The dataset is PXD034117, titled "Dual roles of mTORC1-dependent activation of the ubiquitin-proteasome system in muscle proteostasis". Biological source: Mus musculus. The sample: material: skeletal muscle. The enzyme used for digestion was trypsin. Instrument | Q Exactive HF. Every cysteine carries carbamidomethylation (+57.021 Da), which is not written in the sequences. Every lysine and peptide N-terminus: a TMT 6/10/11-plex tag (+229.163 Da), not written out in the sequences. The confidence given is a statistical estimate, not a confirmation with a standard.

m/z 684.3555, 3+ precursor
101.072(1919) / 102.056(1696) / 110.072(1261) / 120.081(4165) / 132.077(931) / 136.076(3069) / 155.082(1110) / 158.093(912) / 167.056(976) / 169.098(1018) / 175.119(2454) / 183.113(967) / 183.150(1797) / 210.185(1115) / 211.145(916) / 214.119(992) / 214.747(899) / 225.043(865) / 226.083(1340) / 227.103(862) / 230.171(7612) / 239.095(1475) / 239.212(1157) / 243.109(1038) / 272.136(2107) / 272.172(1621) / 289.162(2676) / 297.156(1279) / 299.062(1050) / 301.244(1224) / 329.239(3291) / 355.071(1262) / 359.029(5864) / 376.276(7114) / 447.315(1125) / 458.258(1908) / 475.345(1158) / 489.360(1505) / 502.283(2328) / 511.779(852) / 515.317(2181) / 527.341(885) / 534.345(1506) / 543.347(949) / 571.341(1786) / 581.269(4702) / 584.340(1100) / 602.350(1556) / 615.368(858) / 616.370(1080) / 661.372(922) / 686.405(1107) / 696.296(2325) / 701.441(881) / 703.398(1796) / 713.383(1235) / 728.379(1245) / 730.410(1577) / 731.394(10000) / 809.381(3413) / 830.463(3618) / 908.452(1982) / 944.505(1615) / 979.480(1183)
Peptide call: VWSEVNQAVLDYENR (99%)
Molecular formula: C88[13C]4H140N23[15N]O29
Monoisotopic mass: 2050.0323 Da
Mass error: +6.0 ppm
Intensity explained: 52%
Backbone bonds with an ion: 13 of 14
Taxon: Mus musculus
Measured neutral mass: 2050.045 Da
Stretches of unproven order: Y12-E13
Assigned peaks:
101.072(1919) imm(Q) / 102.056(1696) imm(E) / 110.072(1261) none / 120.081(4165) none / 132.077(931) none / 136.076(3069) imm(Y) / 155.082(1110) none / 158.093(912) y(1)-17 / 167.056(976) none / 169.098(1018) none / 175.119(2454) y(1) / 183.113(967) none / 183.150(1797) none / 210.185(1115) none / 211.145(916) none / 214.119(992) int VN / 214.747(899) none / 225.043(865) none / 226.083(1340) none / 227.103(862) none / 230.171(7612) cleaved tag / 239.095(1475) none / 239.212(1157) none / 243.109(1038) int NQ / 272.136(2107) y(2)-17 / 272.172(1621) none / 289.162(2676) y(2) / 297.156(1279) none / 299.062(1050) none / 301.244(1224) a(1) / 329.239(3291) b(1) / 355.071(1262) none / 359.029(5864) none / 376.276(7114) none / 447.315(1125) none / 458.258(1908) none / 475.345(1158) none / 489.360(1505) none / 502.283(2328) none / 511.779(852) none / 515.317(2181) b(2) / 527.341(885) none / 534.345(1506) none / 543.347(949) none / 571.341(1786) none / 581.269(4702) y(4) / 584.340(1100) b(3)-18 / 602.350(1556) b(3) / 615.368(858) none / 616.370(1080) none / 661.372(922) none / 686.405(1107) none / 696.296(2325) y(5) / 701.441(881) none / 703.398(1796) a(4) / 713.383(1235) b(4)-18 / 728.379(1245) none / 730.410(1577) none / 731.394(10000) b(4) / 809.381(3413) y(6) / 830.463(3618) b(5) / 908.452(1982) y(7) / 944.505(1615) b(6) / 979.480(1183) y(8)